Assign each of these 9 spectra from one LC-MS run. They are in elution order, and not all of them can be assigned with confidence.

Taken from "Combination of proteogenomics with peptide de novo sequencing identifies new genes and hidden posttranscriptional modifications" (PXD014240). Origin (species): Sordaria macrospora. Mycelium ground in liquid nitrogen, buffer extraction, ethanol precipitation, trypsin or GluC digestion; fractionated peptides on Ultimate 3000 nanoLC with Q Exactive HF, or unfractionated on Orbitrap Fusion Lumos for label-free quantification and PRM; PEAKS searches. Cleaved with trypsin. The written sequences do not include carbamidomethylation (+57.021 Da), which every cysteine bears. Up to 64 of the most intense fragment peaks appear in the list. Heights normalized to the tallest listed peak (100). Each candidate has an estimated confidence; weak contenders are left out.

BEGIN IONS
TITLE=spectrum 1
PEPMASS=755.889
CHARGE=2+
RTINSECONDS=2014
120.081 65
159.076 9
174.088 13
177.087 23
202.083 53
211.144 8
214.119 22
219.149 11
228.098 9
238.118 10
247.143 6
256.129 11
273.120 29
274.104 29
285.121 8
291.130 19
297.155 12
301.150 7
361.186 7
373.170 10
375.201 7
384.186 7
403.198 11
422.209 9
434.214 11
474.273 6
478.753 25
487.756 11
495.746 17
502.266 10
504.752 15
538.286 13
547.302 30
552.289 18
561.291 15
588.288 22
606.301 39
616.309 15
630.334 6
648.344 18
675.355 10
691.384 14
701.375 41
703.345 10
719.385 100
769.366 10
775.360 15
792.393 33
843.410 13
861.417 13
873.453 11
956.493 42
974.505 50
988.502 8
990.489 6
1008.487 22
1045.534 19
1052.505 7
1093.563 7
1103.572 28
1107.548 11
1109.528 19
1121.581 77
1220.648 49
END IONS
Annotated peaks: none
Top candidate: unknown

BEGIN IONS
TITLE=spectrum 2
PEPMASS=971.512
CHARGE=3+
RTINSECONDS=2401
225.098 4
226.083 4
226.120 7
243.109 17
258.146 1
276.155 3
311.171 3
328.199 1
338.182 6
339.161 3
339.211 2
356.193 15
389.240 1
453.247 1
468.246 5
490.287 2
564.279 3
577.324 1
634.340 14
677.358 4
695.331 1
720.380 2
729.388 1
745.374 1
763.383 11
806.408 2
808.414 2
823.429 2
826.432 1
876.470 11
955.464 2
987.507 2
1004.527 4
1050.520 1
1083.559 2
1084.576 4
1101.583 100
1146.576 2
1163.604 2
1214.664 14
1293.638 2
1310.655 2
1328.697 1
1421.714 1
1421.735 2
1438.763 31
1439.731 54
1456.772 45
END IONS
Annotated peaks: none
Top candidate: unidentified

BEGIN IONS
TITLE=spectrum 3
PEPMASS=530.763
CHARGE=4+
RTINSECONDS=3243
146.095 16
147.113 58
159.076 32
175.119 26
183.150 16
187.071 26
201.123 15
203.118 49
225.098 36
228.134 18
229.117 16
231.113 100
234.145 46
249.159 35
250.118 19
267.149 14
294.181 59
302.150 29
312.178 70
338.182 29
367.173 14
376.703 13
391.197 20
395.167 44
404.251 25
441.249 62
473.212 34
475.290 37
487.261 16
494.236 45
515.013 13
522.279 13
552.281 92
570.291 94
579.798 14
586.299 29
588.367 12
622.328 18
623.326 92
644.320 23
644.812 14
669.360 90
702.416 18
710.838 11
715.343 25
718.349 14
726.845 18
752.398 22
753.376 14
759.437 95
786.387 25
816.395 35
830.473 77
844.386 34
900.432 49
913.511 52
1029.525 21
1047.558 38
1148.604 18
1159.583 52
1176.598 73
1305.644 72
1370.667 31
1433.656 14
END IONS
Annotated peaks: 175.12 y1; 312.18 y2; 623.33 y5; 786.39 y6; 900.43 y7; 225.10 b2; 338.18 b3; 552.28 b5; 715.34 b6; 844.39 b7; 391.20 int. YIN
Top candidate: SHIVDYEVYINYPVDHR picked at isotope +1
Probability: 0.90
Alternatives: none
Elemental formula: C97H139N25O29
Explained intensity: 21%

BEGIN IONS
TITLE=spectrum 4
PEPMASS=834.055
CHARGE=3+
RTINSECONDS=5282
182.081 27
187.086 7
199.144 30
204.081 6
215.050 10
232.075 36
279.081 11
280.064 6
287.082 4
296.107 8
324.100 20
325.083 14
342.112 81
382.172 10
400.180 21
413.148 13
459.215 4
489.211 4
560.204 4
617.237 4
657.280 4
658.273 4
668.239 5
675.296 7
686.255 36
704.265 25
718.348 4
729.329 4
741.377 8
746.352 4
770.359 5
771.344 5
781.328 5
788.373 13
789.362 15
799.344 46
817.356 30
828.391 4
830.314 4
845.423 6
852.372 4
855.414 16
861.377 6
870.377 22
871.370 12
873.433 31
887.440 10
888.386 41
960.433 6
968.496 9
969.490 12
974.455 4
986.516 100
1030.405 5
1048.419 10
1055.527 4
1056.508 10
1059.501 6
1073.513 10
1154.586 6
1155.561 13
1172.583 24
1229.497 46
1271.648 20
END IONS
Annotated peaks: none
Top candidate: unassigned

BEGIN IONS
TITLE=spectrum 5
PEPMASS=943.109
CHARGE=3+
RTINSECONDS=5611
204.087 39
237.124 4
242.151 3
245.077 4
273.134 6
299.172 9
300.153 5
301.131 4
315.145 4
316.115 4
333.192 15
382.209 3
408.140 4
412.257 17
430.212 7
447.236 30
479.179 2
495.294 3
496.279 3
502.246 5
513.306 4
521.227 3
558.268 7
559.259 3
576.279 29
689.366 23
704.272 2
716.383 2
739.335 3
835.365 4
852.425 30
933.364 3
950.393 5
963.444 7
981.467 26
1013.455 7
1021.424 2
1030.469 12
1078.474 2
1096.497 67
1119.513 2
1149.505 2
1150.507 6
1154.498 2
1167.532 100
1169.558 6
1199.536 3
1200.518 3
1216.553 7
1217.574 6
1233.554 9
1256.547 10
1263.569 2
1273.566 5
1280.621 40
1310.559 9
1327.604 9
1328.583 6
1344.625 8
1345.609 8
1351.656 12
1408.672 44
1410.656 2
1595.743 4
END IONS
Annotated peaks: none
Top candidate: unassigned

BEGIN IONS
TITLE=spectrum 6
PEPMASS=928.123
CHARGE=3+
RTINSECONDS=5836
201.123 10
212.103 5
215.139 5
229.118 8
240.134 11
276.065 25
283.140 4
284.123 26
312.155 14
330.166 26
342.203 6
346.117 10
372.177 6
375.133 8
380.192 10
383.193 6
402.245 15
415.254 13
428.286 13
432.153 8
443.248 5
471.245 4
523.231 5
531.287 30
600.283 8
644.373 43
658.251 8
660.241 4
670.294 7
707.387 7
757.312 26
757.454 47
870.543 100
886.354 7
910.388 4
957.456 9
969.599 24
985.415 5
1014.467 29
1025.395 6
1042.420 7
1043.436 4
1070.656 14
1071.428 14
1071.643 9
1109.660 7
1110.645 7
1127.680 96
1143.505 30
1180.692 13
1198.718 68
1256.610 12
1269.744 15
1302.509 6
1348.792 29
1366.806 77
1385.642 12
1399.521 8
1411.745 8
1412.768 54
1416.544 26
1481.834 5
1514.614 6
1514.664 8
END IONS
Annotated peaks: none
Top candidate: unassigned

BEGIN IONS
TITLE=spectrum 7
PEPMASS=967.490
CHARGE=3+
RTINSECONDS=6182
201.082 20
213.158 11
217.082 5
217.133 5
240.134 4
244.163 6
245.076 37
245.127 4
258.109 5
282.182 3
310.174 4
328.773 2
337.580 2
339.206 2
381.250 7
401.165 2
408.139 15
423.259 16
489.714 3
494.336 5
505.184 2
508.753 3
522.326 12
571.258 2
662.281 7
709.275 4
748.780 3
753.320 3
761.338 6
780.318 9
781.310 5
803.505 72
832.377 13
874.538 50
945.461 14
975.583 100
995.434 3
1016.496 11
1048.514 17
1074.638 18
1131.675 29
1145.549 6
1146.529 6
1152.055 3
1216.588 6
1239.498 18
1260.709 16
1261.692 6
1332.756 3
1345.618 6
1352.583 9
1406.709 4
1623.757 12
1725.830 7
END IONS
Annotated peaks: none
Top candidate: unassigned

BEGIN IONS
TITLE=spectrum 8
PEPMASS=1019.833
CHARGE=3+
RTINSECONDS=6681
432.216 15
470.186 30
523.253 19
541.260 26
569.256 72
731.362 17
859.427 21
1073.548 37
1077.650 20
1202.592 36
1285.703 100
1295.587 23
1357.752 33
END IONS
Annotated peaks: none
Top candidate: none found

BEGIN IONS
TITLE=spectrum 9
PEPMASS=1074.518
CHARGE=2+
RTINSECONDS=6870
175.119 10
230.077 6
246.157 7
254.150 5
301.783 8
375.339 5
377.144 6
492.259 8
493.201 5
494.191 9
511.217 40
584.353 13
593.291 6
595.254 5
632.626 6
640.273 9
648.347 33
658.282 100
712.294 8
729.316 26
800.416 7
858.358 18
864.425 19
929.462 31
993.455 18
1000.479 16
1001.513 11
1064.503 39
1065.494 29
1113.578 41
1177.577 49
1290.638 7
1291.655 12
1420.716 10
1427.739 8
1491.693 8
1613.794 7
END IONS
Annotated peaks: none
Top candidate: no reliable match